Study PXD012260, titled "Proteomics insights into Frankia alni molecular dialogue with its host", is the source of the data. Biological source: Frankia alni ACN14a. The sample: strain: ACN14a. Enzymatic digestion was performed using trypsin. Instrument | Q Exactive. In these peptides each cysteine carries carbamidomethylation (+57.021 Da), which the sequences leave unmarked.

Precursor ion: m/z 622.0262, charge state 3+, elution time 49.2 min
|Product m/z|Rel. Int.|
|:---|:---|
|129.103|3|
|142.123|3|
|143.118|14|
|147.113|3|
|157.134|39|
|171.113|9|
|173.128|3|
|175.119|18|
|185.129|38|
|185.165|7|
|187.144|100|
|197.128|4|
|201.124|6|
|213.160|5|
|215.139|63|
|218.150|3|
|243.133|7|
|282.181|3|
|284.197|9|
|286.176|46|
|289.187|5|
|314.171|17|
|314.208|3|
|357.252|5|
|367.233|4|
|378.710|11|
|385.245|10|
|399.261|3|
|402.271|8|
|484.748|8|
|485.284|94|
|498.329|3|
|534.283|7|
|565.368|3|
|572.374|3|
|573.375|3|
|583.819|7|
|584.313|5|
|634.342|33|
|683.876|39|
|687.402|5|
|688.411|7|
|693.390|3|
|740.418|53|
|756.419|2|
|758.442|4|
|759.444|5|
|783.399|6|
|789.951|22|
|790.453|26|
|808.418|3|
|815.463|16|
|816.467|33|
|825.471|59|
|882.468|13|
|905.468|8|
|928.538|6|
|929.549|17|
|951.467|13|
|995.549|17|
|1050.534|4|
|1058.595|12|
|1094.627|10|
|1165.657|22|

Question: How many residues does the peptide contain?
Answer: Residue count: 18.

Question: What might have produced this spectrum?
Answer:
1) TLAVLVTVVPDRDPAAAR - almost certain, 99%

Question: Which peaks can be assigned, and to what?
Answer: 175.119 = y1, 485.284 = y5, 756.419 = y7, 378.710 = y7(2+), 484.748 = y9(2+), 534.283 = y10(2+), 583.819 = y11(2+), 634.342 = y12(2+), 683.876 = y13(2+), 740.418 = y14(2+), 789.951 = y15(2+), 825.471 = y16(2+), 215.139 = b2, 286.176 = b3, 385.245 = b4, 498.329 = b5, 951.467 = y9-NH3, 1050.534 = y10-NH3, 816.467 = y16-H2O(2+), 197.128 = b2-H2O, 367.233 = b4-H2O, 187.144 = a2, 357.252 = a4, 143.118 = internal-AV-CO, 157.134 = internal-LA-CO, 171.113 = internal-AV, 173.128 = internal-VT-CO, 185.129 = internal-LA, 185.165 = internal-VL-CO, 201.124 = internal-VT, 213.160 = internal-VL, 284.197 = internal-LAV, 314.208 = internal-LVT, 399.261 = internal-VTVV, 790.453 = y15(2+)+i

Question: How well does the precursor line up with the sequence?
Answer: Expected m/z 622.0265; deviation -0.5 ppm.

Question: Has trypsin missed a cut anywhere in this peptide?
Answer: 1, after R12.

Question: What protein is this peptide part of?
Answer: Luciferase-like domain-containing protein (FRAAL2905, Q0RLQ5), residues 170 to 187.

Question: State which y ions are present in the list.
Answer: y1, y5, y7, y9, y10, y11, y12, y13, y14, y15 and y16.